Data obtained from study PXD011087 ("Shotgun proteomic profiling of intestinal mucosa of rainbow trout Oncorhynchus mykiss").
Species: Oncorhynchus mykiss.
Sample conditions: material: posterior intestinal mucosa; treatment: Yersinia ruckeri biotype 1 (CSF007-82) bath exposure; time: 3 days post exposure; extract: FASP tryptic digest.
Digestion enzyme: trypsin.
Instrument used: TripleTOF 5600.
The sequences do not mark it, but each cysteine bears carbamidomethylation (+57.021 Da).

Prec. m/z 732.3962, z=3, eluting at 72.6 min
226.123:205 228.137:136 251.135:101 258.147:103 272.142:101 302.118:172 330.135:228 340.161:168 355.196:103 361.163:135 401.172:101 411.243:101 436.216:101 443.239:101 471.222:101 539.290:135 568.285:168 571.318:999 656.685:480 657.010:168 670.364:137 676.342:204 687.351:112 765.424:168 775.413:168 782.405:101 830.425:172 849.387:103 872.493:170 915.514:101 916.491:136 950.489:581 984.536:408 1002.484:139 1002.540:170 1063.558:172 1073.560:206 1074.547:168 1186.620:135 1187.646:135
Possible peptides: {"NLPQNVETLLASTKDPLADR": 0.90}
Formula: C94H159N27O33 | Theoretical neutral mass: 2194.1594 Da | Error: +3.4 ppm | Precursor neutral mass: 2194.167 Da
Labelled peaks:
* 228.137 = b2
* 272.142 = y2-H2O
* 436.216 = b4-NH3
* 471.222 = int(QNVE)
* 571.318 = y5
* 765.424 = y14^2+
* 915.514 = y8
* 984.536 = y18^2+
* 1002.540 = y9
* 1073.560 = y10
* 1186.620 = y11